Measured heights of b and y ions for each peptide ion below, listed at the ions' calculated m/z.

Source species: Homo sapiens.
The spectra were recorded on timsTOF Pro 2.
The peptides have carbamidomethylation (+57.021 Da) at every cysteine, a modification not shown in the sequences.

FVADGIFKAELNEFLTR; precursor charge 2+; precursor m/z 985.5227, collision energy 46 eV
276.167 61 y2
318.181 77 b3
389.251 51 y3
433.208 65 b4
490.230 93 b5
536.319 37 y4
603.314 65 b6
665.362 100 y5
750.382 48 b7
779.405 31 y6
878.477 24 b8
892.489 73 y7
949.514 27 b9
1021.531 59 y8
1078.557 19 b10
1092.568 69 y9
1220.663 28 y10
1367.732 78 y11
1537.837 36 y13

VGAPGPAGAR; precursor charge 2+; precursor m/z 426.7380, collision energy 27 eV
303.178 29 y3
374.215 38 y4
471.267 60 y5
528.289 66 y6
607.320 21 b8
625.342 100 y7
678.357 3 b9
696.379 6 y8
753.400 47 y9

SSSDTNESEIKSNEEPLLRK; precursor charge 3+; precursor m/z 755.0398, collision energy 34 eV
377.130 19 b4
478.178 21 b5
529.382 6 y4
543.301 29 y9²⁺
592.221 20 b6
607.349 25 y10²⁺
626.435 100 y5
663.891 25 y11²⁺
721.263 19 b7
754.821 19 b14²⁺
755.477 23 y6
771.928 21 y13²⁺
819.342 24 b15²⁺
836.449 23 y14²⁺
884.520 11 y7
893.471 20 y15²⁺
943.995 35 y16²⁺
1001.508 15 y17²⁺
1045.024 29 y18²⁺
1050.422 15 b10
1085.595 15 y9
1088.540 13 y19²⁺

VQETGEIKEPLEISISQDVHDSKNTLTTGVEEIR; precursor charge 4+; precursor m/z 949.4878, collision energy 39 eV
288.203 78 y2
417.246 46 y3
644.289 24 b6
645.357 23 y5
677.348 100 b12²⁺
777.406 75 b14²⁺
803.426 44 y7
877.465 36 b16²⁺
899.968 47 y16²⁺
904.473 25 y8
999.007 60 b18²⁺
1014.510 15 b9
1065.027 70 y19²⁺
1117.071 29 b20²⁺
1118.605 14 y10
1121.569 57 y20²⁺
1165.085 7 y21²⁺
1447.775 8 y13

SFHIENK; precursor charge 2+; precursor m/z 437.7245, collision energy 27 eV
261.156 49 y2
372.167 100 b3
390.198 46 y3
485.251 32 b4
503.282 85 y4
614.293 35 b5
640.341 59 y5
728.336 31 b6

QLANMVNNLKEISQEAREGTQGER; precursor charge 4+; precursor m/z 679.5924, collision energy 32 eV
242.150 55 b2
427.230 28 b4
489.242 27 y4
502.249 47 y9²⁺
558.270 5 b5
566.771 60 y10²⁺
630.800 30 y11²⁺
647.311 34 y6
674.316 33 y12²⁺
730.858 64 y13²⁺
776.353 23 y7
795.379 89 y14²⁺
859.427 100 y15²⁺
885.425 16 b8
915.969 43 y16²⁺
972.990 47 y17²⁺
998.509 17 b9
1030.012 35 y18²⁺
1079.546 30 y19²⁺

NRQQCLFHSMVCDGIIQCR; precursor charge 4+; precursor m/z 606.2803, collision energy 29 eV
335.150 8 y2
399.210 13 b3
463.208 31 y3
527.268 7 b4
542.759 21 b8²⁺
576.292 100 y4
586.275 17 b9²⁺
651.795 18 b10²⁺
687.299 8 b5
689.376 23 y5
701.329 21 b11²⁺
746.398 15 y6
781.345 10 b12²⁺
800.383 15 b6
838.858 15 b13²⁺
861.425 9 y7
867.369 33 b14²⁺
868.407 3 y14²⁺
923.911 20 b15²⁺
947.452 10 b7
948.423 11 y15²⁺
1084.510 8 b8
1171.542 7 b9

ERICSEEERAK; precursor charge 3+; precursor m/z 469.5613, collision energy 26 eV
286.151 64 b2
374.251 36 y3
399.235 44 b3
503.294 63 y4
559.266 32 b4
561.266 12 y9²⁺
595.267 66 b9²⁺
630.786 29 b10²⁺
632.336 100 y5
639.317 66 y10²⁺
646.298 25 b5
761.379 18 y6
775.340 51 b6
848.411 26 y7
904.383 45 b7